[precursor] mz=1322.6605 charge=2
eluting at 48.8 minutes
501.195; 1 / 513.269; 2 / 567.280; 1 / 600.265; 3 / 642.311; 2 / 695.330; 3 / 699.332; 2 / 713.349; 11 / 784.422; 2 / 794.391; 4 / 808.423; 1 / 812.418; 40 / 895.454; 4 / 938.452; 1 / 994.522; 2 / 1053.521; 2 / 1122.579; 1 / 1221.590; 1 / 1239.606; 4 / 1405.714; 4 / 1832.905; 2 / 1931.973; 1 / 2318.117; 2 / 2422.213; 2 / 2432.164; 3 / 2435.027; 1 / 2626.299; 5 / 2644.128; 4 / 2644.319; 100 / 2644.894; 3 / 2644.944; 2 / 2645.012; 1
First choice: IVNGEEAVPGSWPWQVSLQDKTGF - 99%
Chemical formula: C121H178N30O37
Precursor error: +3.6 ppm
Matched intensity: 86%
Protein: Chymotrypsinogen A (P00766)
Position in protein: 16-39
Species: Bos taurus
Neutral mass: 2643.306 Da
Annotated peaks:
501.195; 1 "unknown" / 513.269; 2 "b5" / 567.280; 1 "y5" / 600.265; 3 "unknown" / 642.311; 2 "b6" / 695.330; 3 "unknown" / 699.332; 2 "unknown" / 713.349; 11 "b7" / 784.422; 2 "a8" / 794.391; 4 "unknown" / 808.423; 1 "y7" / 812.418; 40 "b8" / 895.454; 4 "y8" / 938.452; 1 "unknown" / 994.522; 2 "y9" / 1053.521; 2 "b11" / 1122.579; 1 "y10" / 1221.590; 1 "b12-H2O" / 1239.606; 4 "b12" / 1405.714; 4 "y12" / 1832.905; 2 "y16" / 1931.973; 1 "y17" / 2318.117; 2 "y21" / 2422.213; 2 "b22" / 2432.164; 3 "y22" / 2435.027; 1 "unknown" / 2626.299; 5 "unknown" / 2644.128; 4 "unknown" / 2644.319; 100 "prec" / 2644.894; 3 "unknown" / 2644.944; 2 "unknown" / 2645.012; 1 "unknown"

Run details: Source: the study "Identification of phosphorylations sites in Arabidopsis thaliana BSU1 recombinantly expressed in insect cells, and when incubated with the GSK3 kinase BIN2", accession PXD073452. Sample source (organism): Arabidopsis thaliana. Enzyme: chymotrypsin.